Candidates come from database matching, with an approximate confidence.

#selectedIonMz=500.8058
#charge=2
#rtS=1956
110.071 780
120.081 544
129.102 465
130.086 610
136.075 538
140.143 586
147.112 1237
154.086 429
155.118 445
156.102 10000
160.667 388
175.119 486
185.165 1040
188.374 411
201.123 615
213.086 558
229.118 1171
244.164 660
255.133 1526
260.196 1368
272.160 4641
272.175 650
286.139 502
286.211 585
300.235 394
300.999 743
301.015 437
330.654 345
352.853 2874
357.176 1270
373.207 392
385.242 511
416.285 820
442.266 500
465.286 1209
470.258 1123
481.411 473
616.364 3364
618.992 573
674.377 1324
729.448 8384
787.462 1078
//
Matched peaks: {"y7": 729.448, "b2": 272.160, "y6": 616.364, "b2-NH3": 255.133, "y2": 260.196, "internal-AEGV": 357.176, "y1": 147.112, "y8(2+)": 465.286, "y4": 416.285, "a2": 244.164, "y1-NH3": 130.086, "b3": 385.242, "internal-EGV": 286.139, "y1-H2O": 129.102}
Plausible peptides:
1) AK(lac)IAEGVIK (confidence 75%)
Observed mass: 999.597 Da

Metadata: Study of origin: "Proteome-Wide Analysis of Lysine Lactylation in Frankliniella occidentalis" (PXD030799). Organism of origin: Frankliniella sp. BIOUG14947-G11. Recorded for this sample: material: whole insect; extract: anti-lactyllysine immunoaffinity enrichment. The digestion used trypsin. Run on Q Exactive HF, fragmented with HCD.